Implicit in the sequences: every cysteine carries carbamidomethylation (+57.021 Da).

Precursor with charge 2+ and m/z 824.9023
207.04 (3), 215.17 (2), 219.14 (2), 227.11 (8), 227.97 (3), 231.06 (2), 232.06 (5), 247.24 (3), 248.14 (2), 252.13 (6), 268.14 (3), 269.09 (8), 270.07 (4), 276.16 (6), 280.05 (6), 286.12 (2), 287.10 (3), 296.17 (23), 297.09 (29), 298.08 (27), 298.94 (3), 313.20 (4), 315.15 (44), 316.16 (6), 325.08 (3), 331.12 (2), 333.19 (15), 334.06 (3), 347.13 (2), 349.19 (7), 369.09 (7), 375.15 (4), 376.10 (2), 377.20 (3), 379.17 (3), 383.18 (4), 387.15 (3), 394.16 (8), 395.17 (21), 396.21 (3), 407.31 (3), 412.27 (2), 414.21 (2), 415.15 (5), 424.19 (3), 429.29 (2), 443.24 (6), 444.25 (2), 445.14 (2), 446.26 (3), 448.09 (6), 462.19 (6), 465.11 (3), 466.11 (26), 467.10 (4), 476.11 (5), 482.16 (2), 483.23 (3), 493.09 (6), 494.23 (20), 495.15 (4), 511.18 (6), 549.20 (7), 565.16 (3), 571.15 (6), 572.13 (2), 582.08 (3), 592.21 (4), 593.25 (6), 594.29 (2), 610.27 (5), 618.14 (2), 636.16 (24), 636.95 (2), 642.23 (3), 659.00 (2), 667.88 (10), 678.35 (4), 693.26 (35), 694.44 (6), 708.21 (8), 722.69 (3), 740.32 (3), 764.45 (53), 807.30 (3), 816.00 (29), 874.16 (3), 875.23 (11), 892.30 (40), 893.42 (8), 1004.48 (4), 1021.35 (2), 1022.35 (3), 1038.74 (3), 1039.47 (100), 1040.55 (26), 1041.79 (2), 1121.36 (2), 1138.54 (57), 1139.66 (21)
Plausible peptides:
1. QGEPVVFQAGSSETGR	0.99
Calculated monoisotopic mass: 1647.7853 Da
Error: +2.9 ppm
Share of listed intensity explained: 65%
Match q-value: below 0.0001
From protein: N-acetyl-S-alkylcysteine sulfoxide monooxygenase (cmoJ, O34974)
Residues whose order the peaks leave open: Q1-E3, G15-R16
Fragment matches:
215.17: y(2)-NH3
232.06: y(2)
287.10: a(3)
297.09: b(3)-H2O
315.15: b(3)
333.19: y(3)
394.16: b(4)-H2O
395.17: b(4)-NH3
396.21: b(4)-NH3 13C
412.27: b(4)
462.19: y(4)
483.23: a(5)
494.23: b(5)-NH3
495.15: b(5)-NH3 13C
549.20: y(5)
592.21: b(6)-H2O
593.25: b(6)-NH3
594.29: b(6)-NH3 13C
610.27: b(6)
636.16: y(6)
667.88: y(13)^2
693.26: y(7)
694.44: y(7) 13C
740.32: b(7)-NH3
764.45: y(8)
816.00: precursor-H2O^2
892.30: y(9)
893.42: y(9) 13C
1039.47: y(10)
1040.55: y(10) 13C
1138.54: y(11)
1139.66: y(11) 13C

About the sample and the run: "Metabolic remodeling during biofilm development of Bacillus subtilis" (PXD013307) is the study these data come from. Species: Bacillus subtilis subsp. subtilis NCIB 3610 = ATCC 6051 = DSM 10. Digestion enzyme: trypsin. Dissociation method: HCD. Low-resolution MS/MS; allow 0.5 m/z on fragment masses.